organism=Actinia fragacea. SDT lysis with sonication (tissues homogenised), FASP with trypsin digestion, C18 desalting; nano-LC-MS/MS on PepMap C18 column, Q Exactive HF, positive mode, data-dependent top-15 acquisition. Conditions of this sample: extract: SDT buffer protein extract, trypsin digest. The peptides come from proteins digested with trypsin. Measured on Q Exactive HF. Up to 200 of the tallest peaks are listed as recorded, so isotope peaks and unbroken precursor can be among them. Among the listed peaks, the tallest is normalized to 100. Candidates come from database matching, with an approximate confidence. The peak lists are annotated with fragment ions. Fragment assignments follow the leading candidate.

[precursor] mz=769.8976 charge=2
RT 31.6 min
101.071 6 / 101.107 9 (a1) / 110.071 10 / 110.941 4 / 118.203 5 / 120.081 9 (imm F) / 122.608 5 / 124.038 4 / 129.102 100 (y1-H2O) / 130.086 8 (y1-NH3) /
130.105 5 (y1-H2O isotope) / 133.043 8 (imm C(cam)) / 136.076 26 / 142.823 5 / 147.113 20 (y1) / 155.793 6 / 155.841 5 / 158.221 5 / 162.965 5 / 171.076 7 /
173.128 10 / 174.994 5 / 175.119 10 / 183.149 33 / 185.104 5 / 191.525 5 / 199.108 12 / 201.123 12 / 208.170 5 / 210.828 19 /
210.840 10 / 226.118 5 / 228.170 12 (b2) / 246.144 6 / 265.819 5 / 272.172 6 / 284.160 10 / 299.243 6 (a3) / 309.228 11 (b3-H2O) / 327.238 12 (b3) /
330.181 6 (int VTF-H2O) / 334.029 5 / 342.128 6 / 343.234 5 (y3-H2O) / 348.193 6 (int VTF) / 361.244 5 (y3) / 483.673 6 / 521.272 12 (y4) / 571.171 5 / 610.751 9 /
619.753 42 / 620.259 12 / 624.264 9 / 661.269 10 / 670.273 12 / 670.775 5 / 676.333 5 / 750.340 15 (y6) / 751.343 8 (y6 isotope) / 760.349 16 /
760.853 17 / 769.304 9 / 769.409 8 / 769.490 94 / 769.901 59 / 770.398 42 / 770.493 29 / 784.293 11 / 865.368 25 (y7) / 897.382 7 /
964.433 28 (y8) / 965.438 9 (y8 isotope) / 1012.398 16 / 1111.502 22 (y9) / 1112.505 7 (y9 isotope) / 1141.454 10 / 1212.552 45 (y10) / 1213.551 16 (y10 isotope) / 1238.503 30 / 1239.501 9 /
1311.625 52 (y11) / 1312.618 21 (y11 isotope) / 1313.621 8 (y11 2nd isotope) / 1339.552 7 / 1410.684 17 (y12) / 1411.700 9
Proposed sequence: KVVTFVDNDC(cam)TLK
P(correct): 99%
Mods: carbamidomethylation on C10; Formula: C67H111N17O22S; Precursor mass error: -0.2 ppm; Explained intensity: 40%; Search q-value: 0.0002; From protein: UPF0577 protein KIAA1324-like (LOC116295656, A0A6P8HVN7); Protein positions: 44-56